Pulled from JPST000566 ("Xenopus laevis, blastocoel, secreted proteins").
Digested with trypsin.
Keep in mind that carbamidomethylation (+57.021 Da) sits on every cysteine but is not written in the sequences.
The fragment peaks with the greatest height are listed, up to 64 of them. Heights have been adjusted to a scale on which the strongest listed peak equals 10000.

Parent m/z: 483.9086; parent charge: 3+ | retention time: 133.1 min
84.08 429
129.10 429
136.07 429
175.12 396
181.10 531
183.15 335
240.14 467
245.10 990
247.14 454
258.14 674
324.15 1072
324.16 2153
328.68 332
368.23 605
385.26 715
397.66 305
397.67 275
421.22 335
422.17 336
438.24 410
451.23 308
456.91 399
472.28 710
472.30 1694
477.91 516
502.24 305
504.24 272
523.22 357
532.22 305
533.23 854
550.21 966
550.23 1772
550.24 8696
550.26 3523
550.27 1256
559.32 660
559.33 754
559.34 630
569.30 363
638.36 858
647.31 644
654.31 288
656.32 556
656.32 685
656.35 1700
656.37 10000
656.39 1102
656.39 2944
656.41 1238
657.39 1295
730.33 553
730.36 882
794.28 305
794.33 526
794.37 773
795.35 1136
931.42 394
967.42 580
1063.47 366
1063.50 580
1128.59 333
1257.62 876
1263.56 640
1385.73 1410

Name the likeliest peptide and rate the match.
{"KEEYPM(ox)PSSPIR": "99%"}

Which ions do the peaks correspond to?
{"K-NH3 immonium": 84.08, "Y immonium": 136.07, "y1": 175.12, "b2-H2O": 240.14, "int. PM(ox)": 245.10, "b2": 258.14, "b5++": 324.16, "y6++": 328.68, "y3-NH3": 368.23, "y3": 385.26, "b6++": 397.67, "y4": 472.28, "precursor-H2O+++": 477.91, "b4-H2O": 532.22, "b9++": 533.23, "b4": 550.24, "y5": 559.32, "y6-H2O": 638.36, "b5": 647.31, "y6": 656.37, "b6-CH4SO": 730.33, "b6": 794.33, "y9": 1063.50, "b11-H2O": 1257.62}

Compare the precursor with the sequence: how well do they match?
By calculation the m/z is 483.9063, which means an error of +4.8 ppm.

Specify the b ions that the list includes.
b2, b4, b5, b6 and b9.

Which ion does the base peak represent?
m/z 656.37 corresponds to y6, i.e. the last 6 residues (PSSPIR), charge 1+.

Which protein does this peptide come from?
Mucin-5B-like (LOC121393064, A0A1L8GD65), residues 593 to 604.